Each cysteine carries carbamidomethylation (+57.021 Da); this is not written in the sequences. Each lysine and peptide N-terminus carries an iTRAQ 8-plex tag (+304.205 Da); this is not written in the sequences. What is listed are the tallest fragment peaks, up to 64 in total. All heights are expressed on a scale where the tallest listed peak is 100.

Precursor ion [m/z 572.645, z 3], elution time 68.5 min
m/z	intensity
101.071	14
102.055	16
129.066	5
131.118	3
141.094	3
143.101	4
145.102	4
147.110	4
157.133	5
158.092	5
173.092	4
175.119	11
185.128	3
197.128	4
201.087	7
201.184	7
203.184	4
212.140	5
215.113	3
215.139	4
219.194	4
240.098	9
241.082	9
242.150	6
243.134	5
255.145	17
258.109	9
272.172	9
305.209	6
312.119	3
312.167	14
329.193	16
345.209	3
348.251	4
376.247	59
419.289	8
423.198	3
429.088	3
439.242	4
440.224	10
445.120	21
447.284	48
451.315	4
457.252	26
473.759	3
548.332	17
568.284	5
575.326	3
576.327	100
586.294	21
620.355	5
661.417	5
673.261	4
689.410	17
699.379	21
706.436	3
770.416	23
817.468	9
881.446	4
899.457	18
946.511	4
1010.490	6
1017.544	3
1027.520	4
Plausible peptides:
1. AAELQEALEQGPR	99%
Elemental formula: C66[13C]7H122N21[15N]O25
Calculated mass: 1714.9157 Da
Bond coverage: 12 of 12
From protein: GH3 domain containing (Ghdc, D3ZX06)
Measured neutral mass: 1714.913 Da
Order not shown by the fragments: none
Labelled peaks: imm. Q at 101.071, imm. E at 102.055, int AL-CO at 157.133, y1-NH3 at 158.092, int AE-CO at 173.092, y1 at 175.119, int AL at 185.128, int AE at 201.087, int EL-CO at 215.139, int QE-H2O at 240.098, int LQ at 242.150, int EL at 243.134, y2-NH3 at 255.145, int QE at 258.109, y2 at 272.172, whole tag at 305.209, y3-NH3 at 312.167, y3 at 329.193, a1 at 348.251, b1 at 376.247, a2 at 419.289, y4-H2O at 439.242, y4-NH3 at 440.224, b2 at 447.284, y4 at 457.252, a3 at 548.332, y5-H2O at 568.284, b3 at 576.327, y5 at 586.294, a4 at 661.417, b4 at 689.410, y6 at 699.379, y7 at 770.416, b5 at 817.468, y8-H2O at 881.446, y8 at 899.457, b6 at 946.511, y9-NH3 at 1010.490, b7 at 1017.544, y9 at 1027.520

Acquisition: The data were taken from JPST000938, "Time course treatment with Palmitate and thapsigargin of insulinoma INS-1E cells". Organism: Rattus rattus. Proteins were subjected to digestion with trypsin. The mass spectrometer used was LTQ Orbitrap Velos, with HCD as the fragmentation method.